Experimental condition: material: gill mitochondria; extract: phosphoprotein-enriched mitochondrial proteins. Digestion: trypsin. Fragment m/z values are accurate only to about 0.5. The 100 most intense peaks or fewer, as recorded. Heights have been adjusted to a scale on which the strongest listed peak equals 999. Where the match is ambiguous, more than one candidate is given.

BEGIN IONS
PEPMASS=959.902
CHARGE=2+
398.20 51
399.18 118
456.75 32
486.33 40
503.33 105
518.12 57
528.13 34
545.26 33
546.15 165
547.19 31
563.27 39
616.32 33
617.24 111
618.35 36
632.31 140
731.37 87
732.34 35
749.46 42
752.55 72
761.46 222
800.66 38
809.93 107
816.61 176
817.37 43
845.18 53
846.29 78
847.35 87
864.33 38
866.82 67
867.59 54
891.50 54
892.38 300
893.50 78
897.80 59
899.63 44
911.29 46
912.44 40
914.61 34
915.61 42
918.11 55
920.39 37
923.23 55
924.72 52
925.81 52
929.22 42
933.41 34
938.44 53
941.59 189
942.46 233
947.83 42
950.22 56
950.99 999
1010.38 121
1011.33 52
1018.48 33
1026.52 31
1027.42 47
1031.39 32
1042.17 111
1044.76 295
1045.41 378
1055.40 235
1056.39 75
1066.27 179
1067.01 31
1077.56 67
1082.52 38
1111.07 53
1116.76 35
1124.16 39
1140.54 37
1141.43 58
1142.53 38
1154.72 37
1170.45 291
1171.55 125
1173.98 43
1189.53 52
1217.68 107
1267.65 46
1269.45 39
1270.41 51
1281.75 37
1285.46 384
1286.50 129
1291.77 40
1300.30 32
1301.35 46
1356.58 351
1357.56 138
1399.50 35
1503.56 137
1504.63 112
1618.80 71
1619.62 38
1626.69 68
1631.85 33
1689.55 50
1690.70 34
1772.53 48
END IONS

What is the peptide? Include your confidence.
* QTADFADDYMEEQVEK, probability 0.99

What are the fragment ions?
m/z 398.20: b4-18
m/z 399.18: b4-17
m/z 503.33: y4
m/z 545.26: b5-18
m/z 546.15: b5-17
m/z 547.19: b5-17 isotope
m/z 563.27: b5
m/z 616.32: b6-18
m/z 617.24: b6-17
m/z 618.35: b6-17 isotope
m/z 632.31: y5
m/z 731.37: b7-18
m/z 761.46: y6
m/z 809.93: y13^2
m/z 846.29: b8-18
m/z 847.35: b8-17
m/z 864.33: b8
m/z 892.38: y7
m/z 893.50: y7 isotope
m/z 950.99: precursor-18^2
m/z 1010.38: b9-17
m/z 1011.33: b9-17 isotope
m/z 1027.42: b9
m/z 1055.40: y8
m/z 1056.39: y8 isotope
m/z 1141.43: b10-17
m/z 1142.53: b10-17 isotope
m/z 1170.45: y9
m/z 1171.55: y9 isotope
m/z 1269.45: b11-18
m/z 1270.41: b11-17
m/z 1285.46: y10
m/z 1286.50: y10 isotope
m/z 1356.58: y11
m/z 1357.56: y11 isotope
m/z 1399.50: b12-17
m/z 1503.56: y12
m/z 1504.63: y12 isotope
m/z 1626.69: b14-17

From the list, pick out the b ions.
b5, b8 and b9.